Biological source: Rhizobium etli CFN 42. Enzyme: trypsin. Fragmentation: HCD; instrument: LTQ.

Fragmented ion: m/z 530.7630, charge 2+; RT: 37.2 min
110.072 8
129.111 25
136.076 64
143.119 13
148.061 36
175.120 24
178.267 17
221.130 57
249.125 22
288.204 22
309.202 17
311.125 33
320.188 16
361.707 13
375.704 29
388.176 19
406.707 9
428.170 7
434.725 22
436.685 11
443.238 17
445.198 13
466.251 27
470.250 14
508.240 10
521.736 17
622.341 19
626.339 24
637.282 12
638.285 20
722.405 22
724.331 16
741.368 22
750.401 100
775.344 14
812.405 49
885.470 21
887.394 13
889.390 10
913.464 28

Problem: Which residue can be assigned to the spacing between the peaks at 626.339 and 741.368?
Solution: Gap of 115.029 observed, consistent with residue mass 115.027 for aspartate (D).

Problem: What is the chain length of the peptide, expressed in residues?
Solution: A total of 10 residues.

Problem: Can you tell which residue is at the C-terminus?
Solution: R, arginine.

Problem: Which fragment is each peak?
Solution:
y1	175.12
y4	470.25
y6	626.34
y7	741.37
y8	812.41
y8++	406.71
b2	249.13
a2	221.13
imm. H	110.07

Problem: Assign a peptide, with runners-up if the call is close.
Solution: TFADGVAHSR
Confidence in the match: confident, 99%